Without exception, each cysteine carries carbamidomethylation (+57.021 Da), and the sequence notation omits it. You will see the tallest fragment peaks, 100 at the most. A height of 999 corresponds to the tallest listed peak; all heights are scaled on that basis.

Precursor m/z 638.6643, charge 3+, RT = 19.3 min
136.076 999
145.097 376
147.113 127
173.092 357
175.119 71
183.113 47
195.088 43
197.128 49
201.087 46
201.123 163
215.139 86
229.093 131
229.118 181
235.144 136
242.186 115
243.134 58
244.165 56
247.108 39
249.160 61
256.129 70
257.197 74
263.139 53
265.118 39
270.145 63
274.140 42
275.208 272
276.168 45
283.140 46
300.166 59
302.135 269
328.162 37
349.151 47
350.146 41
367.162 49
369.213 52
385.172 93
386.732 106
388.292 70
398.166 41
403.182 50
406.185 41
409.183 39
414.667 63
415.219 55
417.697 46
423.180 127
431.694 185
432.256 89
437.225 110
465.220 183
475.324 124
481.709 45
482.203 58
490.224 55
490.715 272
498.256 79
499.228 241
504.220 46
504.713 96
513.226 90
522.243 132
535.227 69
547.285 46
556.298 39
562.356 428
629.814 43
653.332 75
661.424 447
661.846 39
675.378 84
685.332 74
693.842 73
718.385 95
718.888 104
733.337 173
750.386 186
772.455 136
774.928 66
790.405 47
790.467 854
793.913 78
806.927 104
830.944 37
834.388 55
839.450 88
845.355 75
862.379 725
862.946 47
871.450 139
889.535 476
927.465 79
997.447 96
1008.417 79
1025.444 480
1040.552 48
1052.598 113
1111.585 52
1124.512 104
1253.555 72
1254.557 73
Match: GGNVHGPNEYVEVSSLKK (confidence 99%)
Mods: none | Chemical formula: C83H132N24O28 | Mass error: +3.5 ppm | Backbone bonds with an ion: 14 of 17 | From protein: Succinyl-diaminopimelate desuccinylase (COPRO5265_1515, B5Y693) | Residues: 409-426 | Taxon: Coprothermobacter proteolyticus
Marked peaks:
| m/z | ion |
|---|---|
| 136.076 | imm Y |
| 147.113 | y1 |
| 183.113 | int. SL-H2O |
| 195.088 | int. HG |
| 201.123 | int. SL |
| 229.093 | b3 |
| 229.118 | int. VE |
| 235.144 | int. YV-CO |
| 242.186 | int. LK |
| 256.129 | int. VSS-H2O |
| 257.197 | y2-H2O |
| 263.139 | int. YV |
| 274.140 | int. VSS |
| 275.208 | y2 |
| 300.166 | a4 |
| 328.162 | b4 |
| 386.732 | y7-H2O^2 |
| 388.292 | y3 |
| 398.166 | int. GPNE |
| 403.182 | int. EVSS |
| 406.185 | int. HGPN |
| 423.180 | b9-NH3^2 |
| 431.694 | b9^2 |
| 437.225 | a5 |
| 465.220 | b5 |
| 475.324 | y4 |
| 504.220 | b10-H2O^2 |
| 504.713 | b10-NH3^2 |
| 513.226 | b10^2 |
| 522.243 | b6 |
| 562.356 | y5 |
| 661.424 | y6 |
| 733.337 | b8 |
| 772.455 | y7-H2O |
| 790.467 | y7 |
| 793.913 | y14^2 |
| 834.388 | a9 |
| 845.355 | b9-NH3 |
| 862.379 | b9 |
| 889.535 | y8 |
| 997.447 | a10 |
| 1008.417 | b10-NH3 |
| 1025.444 | b10 |
| 1052.598 | y9 |
| 1124.512 | b11 |
| 1253.555 | b12 |
| 1254.557 | b12 iso1 |
Probably co-isolated: TAEIIQM(+15.99)ALHDKDREK (3+, m/z 638.66): b2 173.092, b3 302.135, b4 415.219, y3 432.256, y4 547.285, y5 675.378, y6 790.405, y7 927.465, y8 1040.552, y9 1111.585

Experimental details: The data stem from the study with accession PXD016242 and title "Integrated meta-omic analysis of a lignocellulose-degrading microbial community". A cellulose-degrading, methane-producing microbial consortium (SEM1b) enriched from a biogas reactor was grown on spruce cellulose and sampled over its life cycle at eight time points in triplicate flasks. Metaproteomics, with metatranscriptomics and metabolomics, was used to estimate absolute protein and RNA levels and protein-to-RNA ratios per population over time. The enzyme used for digestion was trypsin. Fragment spectra were generated by HCD and measured on Q Exactive.